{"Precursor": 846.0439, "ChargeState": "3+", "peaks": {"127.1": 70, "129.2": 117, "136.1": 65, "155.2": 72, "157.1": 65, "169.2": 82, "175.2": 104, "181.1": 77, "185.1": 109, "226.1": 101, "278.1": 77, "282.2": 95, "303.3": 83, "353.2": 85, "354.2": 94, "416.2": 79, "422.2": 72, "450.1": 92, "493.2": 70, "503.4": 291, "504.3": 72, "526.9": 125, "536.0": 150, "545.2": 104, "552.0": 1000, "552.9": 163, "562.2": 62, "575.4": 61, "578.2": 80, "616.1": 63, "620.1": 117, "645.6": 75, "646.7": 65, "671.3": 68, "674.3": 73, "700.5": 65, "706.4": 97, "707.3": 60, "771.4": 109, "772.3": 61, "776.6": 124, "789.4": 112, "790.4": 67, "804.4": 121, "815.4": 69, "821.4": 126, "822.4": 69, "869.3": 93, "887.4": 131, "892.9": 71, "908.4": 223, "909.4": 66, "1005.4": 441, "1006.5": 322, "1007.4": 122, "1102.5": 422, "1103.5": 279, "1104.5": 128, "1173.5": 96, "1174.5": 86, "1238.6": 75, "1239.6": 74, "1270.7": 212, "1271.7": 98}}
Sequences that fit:
1. GPES(ph)PQKT(ph)PPSPAPPSFEEQLR 90%
2. GPES(ph)PQKTPPS(ph)PAPPSFEEQLR 5%
Positional isomers that this scan does not fully resolve.
From protein: Ankyrin repeat domain-containing protein 13D (Ankrd13d, Q6PD24)
Protein positions: 549-570
Peak identities under the best match: 175.2 y1, 416.2 y3, 545.2 y4, 674.3 y5, 821.4 y6, 908.4 y7, 1005.4 y8, 503.4 y8++, 1102.5 y9, 552.0 y9++, 1173.5 y10, 1270.7 y11, 776.6 y14++, 155.2 b2, 157.1 y1-H2O, 353.2 b4-H3PO4, 450.1 b5-H3PO4, 578.2 b6-H3PO4, 706.4 b7-H3PO4, 887.4 b8-H3PO4, 127.1 a2, 804.4 b7 or y6-NH3, 822.4 y6 M+1, 909.4 y7 M+1, 1006.5 y8 M+1, 1103.5 y9 M+1, 1174.5 y10 M+1, 1271.7 y11 M+1

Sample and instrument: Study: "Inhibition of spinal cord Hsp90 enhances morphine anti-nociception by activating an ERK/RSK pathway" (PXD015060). Sample organism: Mus musculus. Experimental condition: material: spinal cord lysate; extract: SDS-PAGE gel slice, in-gel trypsin digest. Data were collected on Orbitrap Fusion Lumos. Expect fragment mass errors of up to 0.5 m/z.